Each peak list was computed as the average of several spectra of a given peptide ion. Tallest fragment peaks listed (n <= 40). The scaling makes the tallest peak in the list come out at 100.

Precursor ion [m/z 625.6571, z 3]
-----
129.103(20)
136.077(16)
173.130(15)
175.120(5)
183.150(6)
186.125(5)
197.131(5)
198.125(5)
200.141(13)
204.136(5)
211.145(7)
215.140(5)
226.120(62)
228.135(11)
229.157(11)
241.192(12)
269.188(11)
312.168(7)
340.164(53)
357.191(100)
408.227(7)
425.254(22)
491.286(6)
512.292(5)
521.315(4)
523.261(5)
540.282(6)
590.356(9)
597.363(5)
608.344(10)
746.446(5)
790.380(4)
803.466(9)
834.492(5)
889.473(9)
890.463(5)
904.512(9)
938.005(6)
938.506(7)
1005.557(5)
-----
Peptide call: MTTN(+0.98)YIFVTGGVVSSLGK
Conf.: good, 90%
Not ruled out: none
Modifications: deamidation on N4
Formula: C84H135N19O27S
Monoisotopic mass: 1873.9496 Da
Taxon: Escherichia coli
Order not shown by the fragments: M1-V8, G11-V12, S14-L16, G17-K18
Peak labels:
* 129.103 = y1-H2O
* 136.077 = imm Y
* 803.466 = y9
* 904.512 = y10
* 590.356 = y6
* 491.286 = y5
* 204.136 = y2
* 186.125 = y2-H2O
* 746.446 = y8

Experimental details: Sample organism: Escherichia coli. Spectra were acquired by HCD fragmentation.